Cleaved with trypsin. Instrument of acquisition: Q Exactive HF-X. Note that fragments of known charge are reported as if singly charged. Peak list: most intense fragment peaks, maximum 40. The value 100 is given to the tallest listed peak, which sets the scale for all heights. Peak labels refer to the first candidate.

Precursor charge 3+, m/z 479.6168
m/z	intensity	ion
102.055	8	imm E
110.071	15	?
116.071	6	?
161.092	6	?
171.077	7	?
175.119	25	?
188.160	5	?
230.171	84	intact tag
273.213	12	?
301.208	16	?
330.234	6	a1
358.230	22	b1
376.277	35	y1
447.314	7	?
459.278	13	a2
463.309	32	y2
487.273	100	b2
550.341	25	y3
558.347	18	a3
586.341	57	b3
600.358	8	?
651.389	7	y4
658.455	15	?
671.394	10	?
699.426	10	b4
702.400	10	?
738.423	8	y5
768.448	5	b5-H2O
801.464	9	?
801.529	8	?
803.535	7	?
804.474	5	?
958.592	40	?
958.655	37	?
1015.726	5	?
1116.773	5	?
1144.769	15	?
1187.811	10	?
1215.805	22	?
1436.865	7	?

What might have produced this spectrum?
[TMT6plex]-QEVISTSSK[TMT6plex] (99%)

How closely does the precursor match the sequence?
Calculated m/z: 479.6169; error: -0.2 ppm.

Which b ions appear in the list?
b1, b2, b3 and b4.

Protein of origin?
Small ribosomal subunit protein RACK1 (RACK1, P63244), residues 272 to 280.

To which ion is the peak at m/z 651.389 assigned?
What appears at m/z 651.389 is y4, namely the last 4 residues (TSSK), charge 1+.